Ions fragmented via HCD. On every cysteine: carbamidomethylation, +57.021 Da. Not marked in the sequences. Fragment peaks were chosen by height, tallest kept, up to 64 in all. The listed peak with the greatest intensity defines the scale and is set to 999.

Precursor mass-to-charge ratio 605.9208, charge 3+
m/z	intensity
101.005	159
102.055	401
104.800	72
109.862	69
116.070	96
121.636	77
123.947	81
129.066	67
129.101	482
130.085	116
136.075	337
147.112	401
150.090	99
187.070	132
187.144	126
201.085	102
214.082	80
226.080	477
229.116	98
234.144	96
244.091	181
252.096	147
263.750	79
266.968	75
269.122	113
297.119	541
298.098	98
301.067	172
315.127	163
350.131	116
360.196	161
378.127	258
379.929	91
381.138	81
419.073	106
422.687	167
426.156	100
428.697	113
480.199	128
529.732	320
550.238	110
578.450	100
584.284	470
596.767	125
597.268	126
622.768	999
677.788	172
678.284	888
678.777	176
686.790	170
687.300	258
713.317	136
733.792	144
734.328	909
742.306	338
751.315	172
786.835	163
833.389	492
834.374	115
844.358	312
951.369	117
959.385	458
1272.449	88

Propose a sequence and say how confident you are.
ENAEQGEVDMESHRNA [0.99]

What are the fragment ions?
a1+ = 102.06, y2-NH3+ = 187.07, int(AE) = 201.09, b2-H2O+ = 226.08, int(EV) = 229.12, b2+ = 244.09, b3-H2O+ = 297.12, b3-NH3+ = 298.10, b3+ = 315.13, y3+ = 360.20, y7++ = 422.69, b4-H2O+ = 426.16, y8++ = 480.20, y9++ = 529.73, y5+ = 584.28, y11++ = 622.77, y12-H2O++ = 677.79, y12-NH3++ = 678.28, y12++ = 686.79, y6+ = 713.32, y13-H2O++ = 742.31, y13++ = 751.32, y14++ = 786.84, y7+ = 844.36, y8+ = 959.39

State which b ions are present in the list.
b2 and b3.

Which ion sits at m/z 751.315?
The peak at m/z 751.315 is assigned to y13++, which represents the last 13 residues (EQGEVDMESHRNA), charge 2+.

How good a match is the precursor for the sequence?
The error is -4.6 ppm relative to the theoretical m/z of 605.9236.

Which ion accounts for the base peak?
You are looking at y11++ at m/z 622.768, which corresponds to the last 11 residues (GEVDMESHRNA), charge 2+.